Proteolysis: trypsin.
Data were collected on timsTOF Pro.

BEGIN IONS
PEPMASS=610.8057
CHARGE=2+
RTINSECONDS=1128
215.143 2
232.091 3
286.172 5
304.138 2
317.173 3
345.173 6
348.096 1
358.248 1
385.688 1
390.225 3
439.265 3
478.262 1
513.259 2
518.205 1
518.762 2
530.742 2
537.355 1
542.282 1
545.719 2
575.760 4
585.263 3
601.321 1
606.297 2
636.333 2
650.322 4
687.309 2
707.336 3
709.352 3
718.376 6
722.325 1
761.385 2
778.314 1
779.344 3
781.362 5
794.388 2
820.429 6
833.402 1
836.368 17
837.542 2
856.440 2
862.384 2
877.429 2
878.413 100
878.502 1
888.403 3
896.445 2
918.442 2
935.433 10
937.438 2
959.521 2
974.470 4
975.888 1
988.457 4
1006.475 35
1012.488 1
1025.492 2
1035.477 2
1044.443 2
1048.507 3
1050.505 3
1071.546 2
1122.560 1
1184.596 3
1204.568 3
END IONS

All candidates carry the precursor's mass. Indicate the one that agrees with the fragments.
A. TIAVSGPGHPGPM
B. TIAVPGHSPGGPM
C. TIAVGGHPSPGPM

TIAVGGHPSPGPM, option C.

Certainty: 99%
Identified fragments:
  215.143 b2
  286.172 b3
  585.263 y6
  636.333 b7
  722.325 y7
  779.344 y8
  820.429 b9
  836.368 y9
  935.433 y10
  988.457 y11-H2O
  1006.475 y11
  1071.546 b12